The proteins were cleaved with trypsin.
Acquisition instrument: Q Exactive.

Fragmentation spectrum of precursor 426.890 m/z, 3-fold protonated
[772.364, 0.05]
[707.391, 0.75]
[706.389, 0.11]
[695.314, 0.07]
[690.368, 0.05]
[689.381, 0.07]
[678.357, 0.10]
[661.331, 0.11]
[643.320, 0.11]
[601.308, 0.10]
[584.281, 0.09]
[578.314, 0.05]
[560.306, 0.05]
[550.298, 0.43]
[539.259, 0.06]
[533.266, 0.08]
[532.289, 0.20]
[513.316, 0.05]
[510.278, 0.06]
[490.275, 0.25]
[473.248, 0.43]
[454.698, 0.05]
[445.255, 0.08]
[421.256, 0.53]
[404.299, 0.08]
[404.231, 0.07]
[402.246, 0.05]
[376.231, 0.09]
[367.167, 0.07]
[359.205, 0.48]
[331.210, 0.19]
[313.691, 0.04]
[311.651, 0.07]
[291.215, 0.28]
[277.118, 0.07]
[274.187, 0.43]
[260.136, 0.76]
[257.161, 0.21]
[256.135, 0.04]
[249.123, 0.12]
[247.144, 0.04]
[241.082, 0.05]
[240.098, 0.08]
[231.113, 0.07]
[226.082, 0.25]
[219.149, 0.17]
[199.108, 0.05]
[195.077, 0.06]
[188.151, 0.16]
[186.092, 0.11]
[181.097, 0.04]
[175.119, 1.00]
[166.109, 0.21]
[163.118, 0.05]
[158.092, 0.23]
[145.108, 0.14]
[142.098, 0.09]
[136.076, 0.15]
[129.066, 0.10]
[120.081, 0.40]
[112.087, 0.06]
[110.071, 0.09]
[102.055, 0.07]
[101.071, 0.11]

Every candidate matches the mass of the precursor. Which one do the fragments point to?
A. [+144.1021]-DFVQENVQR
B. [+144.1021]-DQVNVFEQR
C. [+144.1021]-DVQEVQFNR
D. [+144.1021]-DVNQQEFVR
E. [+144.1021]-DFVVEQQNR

Candidate D.

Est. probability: 0.99
Assignments: 175.119 y1 +R, 274.187 y2 +V, 421.256 y3 +F, 550.298 y4 +E, 678.357 y5 +Q, 260.136 b1 +[+144.1021]-D, 359.205 b2 +V, 473.248 b3 +N, 601.308 b4 +Q, 158.092 y1-NH3, 257.161 y2-NH3, 404.231 y3-NH3, 532.289 y4-H2O, 661.331 y5-NH3, 584.281 b4-NH3, 331.210 a2, 445.255 a3, 219.149 int FV-CO, 247.144 int FV, 249.123 int EF-CO, 277.118 int EF, 101.071 Imm-Q, 102.055 Imm-E, 112.087 Imm-R-NH3, 120.081 Imm-F, 145.108 intact tag